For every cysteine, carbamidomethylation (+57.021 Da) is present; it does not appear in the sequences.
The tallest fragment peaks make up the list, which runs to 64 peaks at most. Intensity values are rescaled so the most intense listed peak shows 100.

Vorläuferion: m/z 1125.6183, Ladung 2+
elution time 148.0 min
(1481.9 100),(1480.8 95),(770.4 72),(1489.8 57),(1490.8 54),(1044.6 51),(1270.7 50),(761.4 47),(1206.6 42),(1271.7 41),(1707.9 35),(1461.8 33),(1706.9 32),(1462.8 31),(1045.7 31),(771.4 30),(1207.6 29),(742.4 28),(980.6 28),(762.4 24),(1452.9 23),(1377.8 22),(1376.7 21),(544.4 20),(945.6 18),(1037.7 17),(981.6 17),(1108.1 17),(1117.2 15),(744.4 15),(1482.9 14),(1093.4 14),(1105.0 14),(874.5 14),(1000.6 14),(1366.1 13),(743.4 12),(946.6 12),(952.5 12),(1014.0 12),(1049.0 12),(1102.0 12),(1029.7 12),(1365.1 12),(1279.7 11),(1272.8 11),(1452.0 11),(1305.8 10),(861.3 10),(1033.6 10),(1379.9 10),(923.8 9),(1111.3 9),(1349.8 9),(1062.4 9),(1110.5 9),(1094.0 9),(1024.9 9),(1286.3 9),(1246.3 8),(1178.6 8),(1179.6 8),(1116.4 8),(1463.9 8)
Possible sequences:
#1 [Gln->pyro-Glu]-QLYRPEPLPEVALPGSFVVR | 90%
Elemental formula: C106H164N26O28
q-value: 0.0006
From protein: Protocadherin-16 (DCHS1, Q96JQ0)
Organism: Homo sapiens
Observed mass: 2249.222 Da
Matched peaks: 1481.9 y14 13C | 1480.8 y14 | 770.4 b6 | 1489.8 b13 | 1490.8 b13 13C | 1044.6 y10 | 1270.7 y12 | 761.4 y7 | 1206.6 b10 | 1271.7 y12 13C | 1707.9 y16 13C | 1706.9 y16 | 1045.7 y10 13C | 771.4 b6 13C | 1207.6 b10 13C | 742.4 a6 | 980.6 b8 | 762.4 y7 13C | 1377.8 b12 13C | 1376.7 b12 | 544.4 b4 | 945.6 y9 | 981.6 b8 13C | 744.4 y7-17 | 874.5 y8 | 946.6 y9 13C | 952.5 a8 | 1305.8 b11 | 1178.6 a10

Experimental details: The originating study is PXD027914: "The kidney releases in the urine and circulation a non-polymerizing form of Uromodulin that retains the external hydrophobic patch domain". Sample from Homo sapiens. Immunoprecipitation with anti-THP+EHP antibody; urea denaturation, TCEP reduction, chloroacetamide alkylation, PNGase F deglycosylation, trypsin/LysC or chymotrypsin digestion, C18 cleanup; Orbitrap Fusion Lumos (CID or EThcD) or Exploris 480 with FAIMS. Recorded for this sample: method: Orbitrap Fusion Lumos, trypsin digest, CID. For digestion, trypsin was used. Tandem mass spectra were obtained by CID. MS2 resolution: low (0.5 m/z tolerance).